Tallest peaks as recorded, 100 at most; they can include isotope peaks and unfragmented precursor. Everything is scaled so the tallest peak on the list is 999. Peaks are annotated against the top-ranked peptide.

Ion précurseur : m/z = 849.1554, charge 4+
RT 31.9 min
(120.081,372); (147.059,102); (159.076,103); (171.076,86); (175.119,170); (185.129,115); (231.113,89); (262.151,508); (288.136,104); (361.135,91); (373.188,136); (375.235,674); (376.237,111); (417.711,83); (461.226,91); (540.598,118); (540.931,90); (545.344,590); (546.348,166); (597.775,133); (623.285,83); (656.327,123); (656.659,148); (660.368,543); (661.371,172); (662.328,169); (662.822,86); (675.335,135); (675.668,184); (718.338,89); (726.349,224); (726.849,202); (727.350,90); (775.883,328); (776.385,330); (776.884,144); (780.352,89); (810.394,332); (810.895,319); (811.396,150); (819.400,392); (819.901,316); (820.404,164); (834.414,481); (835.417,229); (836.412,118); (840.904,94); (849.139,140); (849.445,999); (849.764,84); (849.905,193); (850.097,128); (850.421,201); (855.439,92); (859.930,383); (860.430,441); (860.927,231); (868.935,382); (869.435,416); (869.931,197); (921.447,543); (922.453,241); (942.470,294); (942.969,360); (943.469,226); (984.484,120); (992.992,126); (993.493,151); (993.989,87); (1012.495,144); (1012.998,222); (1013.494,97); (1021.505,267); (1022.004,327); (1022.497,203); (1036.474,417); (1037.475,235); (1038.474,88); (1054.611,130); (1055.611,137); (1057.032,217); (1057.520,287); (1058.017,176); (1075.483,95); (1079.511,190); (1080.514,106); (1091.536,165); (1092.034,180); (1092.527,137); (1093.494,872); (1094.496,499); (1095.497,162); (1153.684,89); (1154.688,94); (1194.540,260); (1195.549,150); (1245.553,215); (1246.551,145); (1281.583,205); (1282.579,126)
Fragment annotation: {"175.119": "y1", "262.151": "y2", "375.235": "y3", "545.344": "y5", "660.368": "y6", "834.414": "y7", "417.711": "y7^2", "921.447": "y8", "461.226": "y8^2", "1036.474": "y9", "1093.494": "y10", "1194.540": "y11", "597.775": "y11^2", "1281.583": "y12", "185.129": "b2", "780.352": "b7", "1079.511": "b10", "726.349": "b13^2", "775.883": "b14^2", "819.400": "b15^2", "868.935": "b16^2", "942.470": "b17^2", "992.992": "b18^2", "1021.505": "b19^2", "1075.483": "y10-H2O", "810.394": "b15-H2O^2", "859.930": "b16-H2O^2", "984.484": "b18-NH3^2", "1012.495": "b19-H2O^2", "1012.998": "b19-NH3^2", "1091.536": "b21-H2O^2", "159.076": "internal TG", "361.135": "internal STGD", "373.188": "internal PFQ", "120.081": "immonium F", "376.237": "y3 isotope", "546.348": "y5 isotope", "661.371": "y6 isotope", "726.849": "b13^2 isotope", "727.350": "b13^2 2nd isotope", "776.385": "b14^2 isotope", "776.884": "b14^2 2nd isotope", "810.895": "b15-H2O^2 isotope", "811.396": "b15-H2O^2 2nd isotope", "819.901": "b15^2 isotope", "820.404": "b15^2 2nd isotope", "835.417": "y7 isotope", "836.412": "y7 2nd isotope", "860.430": "b16-H2O^2 isotope", "860.927": "b16-H2O^2 2nd isotope", "869.435": "b16^2 isotope", "869.931": "b16^2 2nd isotope", "922.453": "y8 isotope", "942.969": "b17^2 isotope", "943.469": "b17^2 2nd isotope", "993.493": "b18^2 isotope", "993.989": "b18^2 2nd isotope", "1013.494": "b19-NH3^2 isotope", "1022.004": "b19^2 isotope", "1022.497": "b19^2 2nd isotope", "1037.475": "y9 isotope", "1038.474": "y9 2nd isotope", "1080.514": "b10 isotope", "1092.034": "b21-H2O^2 isotope", "1092.527": "b21-H2O^2 2nd isotope", "1094.496": "y10 isotope", "1095.497": "y10 2nd isotope", "1195.549": "y11 isotope", "1282.579": "y12 isotope"}
Top hit: IAEAEHEKGNPFQVSVFTGASTGDSC[+71.0371]DGILSR (probable)
Modified residues: propionamide on C26
Precursor mass error: -0.5 ppm
Explained intensity: 77%
Neutral mass: 3392.592 Da

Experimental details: The sample derives from Akkermansia muciniphila ATCC BAA-835. Experimental condition: strain: MucT (ATCC BAA-835); material: cells; medium: basal medium; treatment: vehicle control; time: 12 h. Cleaved with trypsin. Spectra were recorded on Orbitrap Exploris 480 using HCD fragmentation.